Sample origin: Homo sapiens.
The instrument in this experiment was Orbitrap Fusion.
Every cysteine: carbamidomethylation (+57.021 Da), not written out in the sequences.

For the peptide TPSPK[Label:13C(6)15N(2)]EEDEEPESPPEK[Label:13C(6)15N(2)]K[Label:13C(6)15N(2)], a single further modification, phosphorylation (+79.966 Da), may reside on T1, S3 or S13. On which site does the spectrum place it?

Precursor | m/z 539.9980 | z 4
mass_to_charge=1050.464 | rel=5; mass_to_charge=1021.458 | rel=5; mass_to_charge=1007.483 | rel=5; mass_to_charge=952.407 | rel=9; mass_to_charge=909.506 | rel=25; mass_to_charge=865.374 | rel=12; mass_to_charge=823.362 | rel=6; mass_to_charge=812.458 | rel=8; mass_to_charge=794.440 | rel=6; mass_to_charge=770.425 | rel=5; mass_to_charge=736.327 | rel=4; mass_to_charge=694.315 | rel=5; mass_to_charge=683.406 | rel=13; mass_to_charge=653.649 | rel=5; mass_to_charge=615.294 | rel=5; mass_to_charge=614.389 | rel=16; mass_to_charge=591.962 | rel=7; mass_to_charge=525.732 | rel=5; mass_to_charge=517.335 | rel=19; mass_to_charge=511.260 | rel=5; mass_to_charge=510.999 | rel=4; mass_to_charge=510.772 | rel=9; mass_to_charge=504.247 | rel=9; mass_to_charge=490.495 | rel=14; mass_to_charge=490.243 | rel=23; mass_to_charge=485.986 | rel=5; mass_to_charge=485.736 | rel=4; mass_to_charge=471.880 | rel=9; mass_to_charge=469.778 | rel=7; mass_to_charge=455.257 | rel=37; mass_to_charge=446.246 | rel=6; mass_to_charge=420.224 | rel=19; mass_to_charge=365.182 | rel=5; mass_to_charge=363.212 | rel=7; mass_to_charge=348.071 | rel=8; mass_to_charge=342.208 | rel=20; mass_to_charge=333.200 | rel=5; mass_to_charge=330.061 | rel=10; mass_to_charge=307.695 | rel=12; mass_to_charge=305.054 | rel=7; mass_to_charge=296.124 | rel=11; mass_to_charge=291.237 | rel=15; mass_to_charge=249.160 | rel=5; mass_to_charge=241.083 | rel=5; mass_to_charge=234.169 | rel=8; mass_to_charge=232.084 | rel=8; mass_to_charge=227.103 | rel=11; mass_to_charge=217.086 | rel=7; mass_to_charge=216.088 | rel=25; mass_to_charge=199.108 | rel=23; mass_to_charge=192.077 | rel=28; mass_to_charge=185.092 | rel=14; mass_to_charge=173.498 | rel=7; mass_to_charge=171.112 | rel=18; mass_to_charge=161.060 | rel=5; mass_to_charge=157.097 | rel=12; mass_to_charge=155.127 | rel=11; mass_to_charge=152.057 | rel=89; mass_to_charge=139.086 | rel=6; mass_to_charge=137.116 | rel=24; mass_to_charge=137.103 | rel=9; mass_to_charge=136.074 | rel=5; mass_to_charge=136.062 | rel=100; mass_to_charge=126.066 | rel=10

TPSPK[Label:13C(6)15N(2)]EEDEEPES[Phospho]PPEK[Label:13C(6)15N(2)]K[Label:13C(6)15N(2)], with S13 as the site. Judged by y8^2+ at 504.247, y8 at 1007.483 and b9 at 1021.458, the fit is to S13 and not to S3. Ion(s) b2 at 199.108, y8^2+ at 504.247 and y8 at 1007.483: match for S13, no match for T1.

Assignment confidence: 99%
Labelled peaks: y1-H2O 137.12, y1 155.13, a2 171.11, b2 199.11, y2 291.24, y5^2+ 307.70, y6-H3PO4^2+ 342.21, int(PK[Label:13C(6)15N(2)]E) 363.21, b4-H2O 365.18, y8-H3PO4^2+ 455.26, y8^2+ 504.25, y4 517.34, y5 614.39, y6-H3PO4 683.41, int(PK[Label:13C(6)15N(2)]EEDE) 736.33, y7-H3PO4 812.46, y8-H3PO4 909.51, y8 1007.48, b9 1021.46